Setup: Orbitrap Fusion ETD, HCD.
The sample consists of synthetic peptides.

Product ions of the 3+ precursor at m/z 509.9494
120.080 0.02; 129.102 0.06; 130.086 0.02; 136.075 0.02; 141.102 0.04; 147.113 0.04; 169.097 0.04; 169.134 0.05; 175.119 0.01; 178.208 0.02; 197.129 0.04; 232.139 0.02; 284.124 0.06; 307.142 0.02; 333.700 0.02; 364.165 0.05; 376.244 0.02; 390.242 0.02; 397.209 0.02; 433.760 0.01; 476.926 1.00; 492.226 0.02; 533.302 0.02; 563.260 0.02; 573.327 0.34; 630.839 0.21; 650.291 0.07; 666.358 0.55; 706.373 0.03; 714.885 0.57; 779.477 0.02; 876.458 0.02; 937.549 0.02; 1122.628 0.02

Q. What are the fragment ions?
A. 147.113 (y(1) +K); 307.142 (y(2) +C(+57.02)); 364.165 (y(3) +G); 492.226 (y(4) +Q); 563.260 (y(5) +A); 650.291 (y(6) +S); 876.458 (y(8) +LI); 573.327 (y(10)^2+ +LR); 630.839 (y(11)^2+ +D); 666.358 (y(12)^2+ +A); 714.885 (y(13)^2+ +P); 476.926 (y(13)^3+); 197.129 (b(2) +VP); 129.102 (y(1)-H2O); 130.086 (y(1)-NH3); 706.373 (y(13)-NH3^2+); 169.134 (a(2)); 141.102 (internal-PA-CO); 169.097 (internal-PA); 284.124 (internal-PAD); 397.209 (internal-PADL)

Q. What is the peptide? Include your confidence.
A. VPADLRLISAQGC(+57.02)K
Conf.: firm